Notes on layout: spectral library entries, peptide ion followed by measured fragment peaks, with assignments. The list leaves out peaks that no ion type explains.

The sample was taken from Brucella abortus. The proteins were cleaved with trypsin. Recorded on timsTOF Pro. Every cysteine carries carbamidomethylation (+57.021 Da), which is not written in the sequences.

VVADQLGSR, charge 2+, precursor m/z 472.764
415.233:77 y4-17, 432.260:68 y4, 543.289:66 y5-17, 560.318:213 y5, 657.329:28 y6-18, 675.340:219 y6, 729.353:38 y7-17, 746.380:1000 y7,
845.447:205 y8
Confidence in the match: 0.99